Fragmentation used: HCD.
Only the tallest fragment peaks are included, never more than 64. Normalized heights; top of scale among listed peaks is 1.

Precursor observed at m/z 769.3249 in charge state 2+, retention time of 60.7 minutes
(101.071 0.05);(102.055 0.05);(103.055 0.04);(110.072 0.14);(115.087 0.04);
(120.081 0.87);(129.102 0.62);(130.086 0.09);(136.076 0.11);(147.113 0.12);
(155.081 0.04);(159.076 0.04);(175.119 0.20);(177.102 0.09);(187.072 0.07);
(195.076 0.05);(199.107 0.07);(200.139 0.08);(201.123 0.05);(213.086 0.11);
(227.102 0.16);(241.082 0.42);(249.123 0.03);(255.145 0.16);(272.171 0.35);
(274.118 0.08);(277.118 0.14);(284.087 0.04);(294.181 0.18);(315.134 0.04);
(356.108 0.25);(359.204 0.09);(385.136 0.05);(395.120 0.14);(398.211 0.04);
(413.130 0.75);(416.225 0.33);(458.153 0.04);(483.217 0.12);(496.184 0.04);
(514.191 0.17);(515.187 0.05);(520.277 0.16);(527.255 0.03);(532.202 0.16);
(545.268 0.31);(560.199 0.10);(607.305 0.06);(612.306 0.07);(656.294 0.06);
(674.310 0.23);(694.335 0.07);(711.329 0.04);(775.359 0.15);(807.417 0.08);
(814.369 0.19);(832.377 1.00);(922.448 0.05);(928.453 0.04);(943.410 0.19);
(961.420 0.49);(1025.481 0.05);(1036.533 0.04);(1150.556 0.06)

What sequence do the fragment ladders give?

The precursor at m/z 769.3249 with charge 2+ has a neutral mass of 1536.635 Da.

y ladder, starting at 19.018 for water plus a proton, read from the C-terminus:
y1 175.119: +156.101 = R
y2 272.171: +97.052 = P
y3 359.204: +87.033 = S
y4 416.225: +57.021 = G
y5 545.268: +129.043 = E
y6 674.310: +129.042 = E
y7 775.359: +101.049 = T
y8 832.377: +57.018 = G
y9 961.420: +129.043 = E
From the final y ion to the full peptide (MH+): 576.22 = a stretch of undetermined residues

Putting the steps together: (576.22 Da)EGTEEGSPR. This is not a full sequence.

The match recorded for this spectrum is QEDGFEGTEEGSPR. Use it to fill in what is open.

Gap 576.22 -> QEDGF (576.218)
Calculated mass 1536.633 Da; observed 1536.635 Da.

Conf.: 0.99
Fragment matches: 101.071 a1; 102.055 E immonium; 120.081 F immonium; 159.076 int GT; 175.119 y1; 187.072 int EG; 241.082 b2-NH3; 249.123 int FE-CO; 255.145 y2-NH3; 272.171 y2; 277.118 int FE; 356.108 b3-NH3; 359.204 y3; 398.211 y4-H2O; 413.130 b4-NH3; 416.225 y4; 527.255 y5-H2O; 545.268 y5; 560.199 b5-NH3; 656.294 y6-H2O; 674.310 y6; 775.359 y7; 814.369 y8-H2O; 832.377 y8; 943.410 y9-H2O; 961.420 y9